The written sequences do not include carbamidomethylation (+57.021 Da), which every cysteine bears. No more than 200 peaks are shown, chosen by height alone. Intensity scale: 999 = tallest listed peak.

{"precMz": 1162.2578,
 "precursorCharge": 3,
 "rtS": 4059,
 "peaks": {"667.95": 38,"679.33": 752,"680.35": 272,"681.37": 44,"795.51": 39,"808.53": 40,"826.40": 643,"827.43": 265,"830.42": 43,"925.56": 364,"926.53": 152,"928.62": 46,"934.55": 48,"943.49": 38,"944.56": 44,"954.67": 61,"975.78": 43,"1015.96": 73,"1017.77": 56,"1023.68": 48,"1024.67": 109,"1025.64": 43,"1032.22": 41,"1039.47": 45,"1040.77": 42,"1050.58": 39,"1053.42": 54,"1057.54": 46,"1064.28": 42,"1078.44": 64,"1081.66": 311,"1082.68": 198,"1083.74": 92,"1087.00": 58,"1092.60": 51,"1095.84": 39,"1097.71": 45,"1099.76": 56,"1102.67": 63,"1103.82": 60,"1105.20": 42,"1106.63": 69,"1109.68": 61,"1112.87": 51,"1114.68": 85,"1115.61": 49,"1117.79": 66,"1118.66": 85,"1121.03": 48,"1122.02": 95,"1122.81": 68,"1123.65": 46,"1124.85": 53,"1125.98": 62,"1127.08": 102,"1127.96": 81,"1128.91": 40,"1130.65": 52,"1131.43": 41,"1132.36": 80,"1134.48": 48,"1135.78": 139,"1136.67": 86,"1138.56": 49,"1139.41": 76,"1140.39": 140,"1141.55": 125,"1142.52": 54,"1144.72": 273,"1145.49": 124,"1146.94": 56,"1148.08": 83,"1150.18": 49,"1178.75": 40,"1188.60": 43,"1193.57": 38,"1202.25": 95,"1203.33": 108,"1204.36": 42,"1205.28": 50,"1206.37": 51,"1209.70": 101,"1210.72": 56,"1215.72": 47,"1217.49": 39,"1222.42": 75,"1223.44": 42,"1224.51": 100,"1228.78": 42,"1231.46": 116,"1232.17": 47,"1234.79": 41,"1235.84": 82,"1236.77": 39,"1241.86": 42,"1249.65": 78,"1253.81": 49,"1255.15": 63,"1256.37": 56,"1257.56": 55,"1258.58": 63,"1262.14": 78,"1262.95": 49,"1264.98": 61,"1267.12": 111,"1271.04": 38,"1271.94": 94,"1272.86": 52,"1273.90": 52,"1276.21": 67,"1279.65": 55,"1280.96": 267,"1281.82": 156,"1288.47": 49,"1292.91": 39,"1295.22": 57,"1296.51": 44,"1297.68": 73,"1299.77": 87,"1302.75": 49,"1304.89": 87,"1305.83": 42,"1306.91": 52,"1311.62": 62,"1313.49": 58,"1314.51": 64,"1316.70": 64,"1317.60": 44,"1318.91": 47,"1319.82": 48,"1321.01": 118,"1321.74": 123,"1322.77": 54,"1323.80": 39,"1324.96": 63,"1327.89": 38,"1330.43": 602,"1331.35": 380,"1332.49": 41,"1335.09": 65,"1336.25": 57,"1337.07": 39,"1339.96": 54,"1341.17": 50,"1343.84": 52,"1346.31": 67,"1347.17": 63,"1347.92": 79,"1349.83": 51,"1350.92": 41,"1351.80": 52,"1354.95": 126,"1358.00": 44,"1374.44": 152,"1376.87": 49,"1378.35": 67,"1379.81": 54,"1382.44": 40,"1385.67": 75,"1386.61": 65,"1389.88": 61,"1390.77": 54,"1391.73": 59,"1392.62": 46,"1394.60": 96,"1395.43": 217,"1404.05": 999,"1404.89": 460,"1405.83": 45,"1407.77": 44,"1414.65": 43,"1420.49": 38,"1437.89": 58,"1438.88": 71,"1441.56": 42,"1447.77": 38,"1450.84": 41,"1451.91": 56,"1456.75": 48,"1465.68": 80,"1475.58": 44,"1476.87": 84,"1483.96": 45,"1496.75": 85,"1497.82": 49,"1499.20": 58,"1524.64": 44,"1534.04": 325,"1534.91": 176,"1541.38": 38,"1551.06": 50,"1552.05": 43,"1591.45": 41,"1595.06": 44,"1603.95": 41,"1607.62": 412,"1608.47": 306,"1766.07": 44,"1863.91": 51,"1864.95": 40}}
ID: unidentified
Neutral mass: 3483.752 Da

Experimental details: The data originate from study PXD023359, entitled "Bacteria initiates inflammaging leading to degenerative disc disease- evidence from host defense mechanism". Organism(s): Homo sapiens. Sample conditions: clinical group: herniated disc. Enzyme: trypsin. These are CID spectra acquired on LTQ Orbitrap Velos. Low-resolution MS/MS; allow 0.5 m/z on fragment masses.